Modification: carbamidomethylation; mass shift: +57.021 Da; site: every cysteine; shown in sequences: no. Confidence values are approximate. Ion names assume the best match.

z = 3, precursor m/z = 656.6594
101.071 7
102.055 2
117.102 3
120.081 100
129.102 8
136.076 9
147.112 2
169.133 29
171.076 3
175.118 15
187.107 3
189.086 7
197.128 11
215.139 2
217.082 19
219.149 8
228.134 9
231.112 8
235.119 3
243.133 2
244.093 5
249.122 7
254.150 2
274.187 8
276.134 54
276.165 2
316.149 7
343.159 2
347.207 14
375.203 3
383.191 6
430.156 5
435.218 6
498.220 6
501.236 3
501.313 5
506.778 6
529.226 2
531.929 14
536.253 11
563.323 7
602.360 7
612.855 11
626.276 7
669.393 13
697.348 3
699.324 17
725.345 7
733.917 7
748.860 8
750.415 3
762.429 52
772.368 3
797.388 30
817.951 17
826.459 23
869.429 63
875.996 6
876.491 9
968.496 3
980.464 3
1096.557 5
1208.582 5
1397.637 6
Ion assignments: 175.118: y1 +R | 276.165: y2 +T | 536.253: y4 +EM | 772.368: y6 +HV | 869.429: y7 +P | 435.218: y7^2 | 968.496: y8 +V | 1096.557: y9 +Q | 1397.637: y12 +GED | 699.324: y12^2 | 748.860: y13^2 +V | 797.388: y14^2 +P | 276.134: b3 +AGF | 375.203: b4 +V | 101.071: a2 | 347.207: a4 | 169.133: internal VP-CO | 197.128: internal VP | 228.134: internal QV | 235.119: internal PH | 244.093: internal DQ | 254.150: internal PVG | 343.159: internal DQV | 383.191: internal PVGE | 430.156: internal GEDQ | 498.220: internal PVGED | 626.276: internal PVGEDQ | 102.055: Imm-E | 120.081: Imm-F
Shortlist: {"AGFVPVGEDQVPHVEMTR": 0.99}
Modifications: none
Chemical formula: C86H134N24O27S
Precursor mass error: -0.4 ppm
Bond coverage: 11 of 17
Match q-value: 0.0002
Residues the ladder does not order: A1-F3, G7-D9, H13-V14, E15-M16

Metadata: The protein sample was treated with trypsin for digestion. MS/MS on Q Exactive HF, fragmentation by HCD.